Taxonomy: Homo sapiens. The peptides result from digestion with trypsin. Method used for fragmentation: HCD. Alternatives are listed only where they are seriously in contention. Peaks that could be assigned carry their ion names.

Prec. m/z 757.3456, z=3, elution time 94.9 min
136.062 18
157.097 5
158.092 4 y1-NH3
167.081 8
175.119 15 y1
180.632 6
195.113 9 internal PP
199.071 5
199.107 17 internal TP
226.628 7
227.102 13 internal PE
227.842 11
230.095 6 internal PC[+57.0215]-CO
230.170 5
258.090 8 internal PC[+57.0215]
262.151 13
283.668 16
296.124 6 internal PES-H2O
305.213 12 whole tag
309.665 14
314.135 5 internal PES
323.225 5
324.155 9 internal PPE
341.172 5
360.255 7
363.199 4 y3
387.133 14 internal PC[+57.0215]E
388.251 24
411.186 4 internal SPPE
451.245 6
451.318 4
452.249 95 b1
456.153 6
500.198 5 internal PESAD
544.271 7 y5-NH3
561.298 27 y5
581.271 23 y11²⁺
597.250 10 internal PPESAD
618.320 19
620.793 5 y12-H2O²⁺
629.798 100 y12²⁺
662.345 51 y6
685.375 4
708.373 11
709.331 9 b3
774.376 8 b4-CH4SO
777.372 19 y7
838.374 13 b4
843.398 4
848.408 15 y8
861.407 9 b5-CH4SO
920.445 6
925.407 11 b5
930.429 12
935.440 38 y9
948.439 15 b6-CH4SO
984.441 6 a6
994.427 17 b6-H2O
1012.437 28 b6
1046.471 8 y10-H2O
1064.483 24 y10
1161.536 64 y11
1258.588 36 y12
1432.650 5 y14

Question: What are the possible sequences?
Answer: [+304.2071]-M[+15.9949]PC[+57.0215]ESSPPESADTPTSTR, probability 99%

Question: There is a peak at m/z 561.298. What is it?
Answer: The ion observed at m/z 561.298 is y5. It represents the last 5 residues (PTSTR), charge 1+.

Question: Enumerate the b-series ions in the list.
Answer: b1, b3, b4, b5 and b6.

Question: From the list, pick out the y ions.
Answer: y1, y3, y5, y6, y7, y8, y9, y10, y11, y12 and y14.

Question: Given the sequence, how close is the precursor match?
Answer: The mass error is -0.6 ppm, as the calculated m/z is 757.3460.